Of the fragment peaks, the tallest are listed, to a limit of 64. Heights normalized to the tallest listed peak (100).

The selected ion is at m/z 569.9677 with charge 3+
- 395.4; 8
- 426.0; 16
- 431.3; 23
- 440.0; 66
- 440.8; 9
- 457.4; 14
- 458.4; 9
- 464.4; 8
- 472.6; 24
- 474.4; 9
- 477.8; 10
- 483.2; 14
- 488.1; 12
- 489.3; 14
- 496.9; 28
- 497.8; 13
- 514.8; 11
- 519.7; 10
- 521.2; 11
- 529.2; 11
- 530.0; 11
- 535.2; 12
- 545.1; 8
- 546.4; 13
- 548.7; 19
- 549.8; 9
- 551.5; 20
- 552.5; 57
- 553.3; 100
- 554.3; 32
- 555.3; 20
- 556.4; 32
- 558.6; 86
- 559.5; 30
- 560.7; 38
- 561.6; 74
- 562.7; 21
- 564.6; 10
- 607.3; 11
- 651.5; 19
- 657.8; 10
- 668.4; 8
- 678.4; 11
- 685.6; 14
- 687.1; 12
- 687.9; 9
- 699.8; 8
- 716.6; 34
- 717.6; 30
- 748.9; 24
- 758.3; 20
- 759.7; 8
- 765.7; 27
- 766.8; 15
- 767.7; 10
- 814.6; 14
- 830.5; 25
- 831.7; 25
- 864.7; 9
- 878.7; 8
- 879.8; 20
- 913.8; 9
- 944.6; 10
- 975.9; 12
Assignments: y3+ at 395.4 | y5+ at 553.3 | y6+ at 716.6 | y7+ at 830.5 | y8++ at 472.6 | b5+ at 552.5 | b6+ at 651.5 | b7+ at 765.7 | b8+ at 878.7 | b8++ at 440.0 | b9++ at 496.9 | b12++ at 657.8 | y5+ 13C at 554.3 | b7+ 13C at 766.8
Call: GHPIFVNLNYGTTFK (prob. 0.99)
Modifications: none; Theoretical neutral mass: 1706.8780 Da; Share of listed intensity explained: 34%; Neutral mass: 1706.881 Da; Order not shown by the fragments: G1-F5, G11-T12, T13-K15

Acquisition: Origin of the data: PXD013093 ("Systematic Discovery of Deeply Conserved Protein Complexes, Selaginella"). Sample from Selaginella moellendorffii. Sample conditions: run type: fraction series; material: green tissue; extract: native protein extract, size exclusion chromatography; fraction: SEC fraction 03. For digestion, trypsin was used. Mass spectrometer: Orbitrap Fusion Lumos. MS2 resolution: low (0.5 m/z tolerance).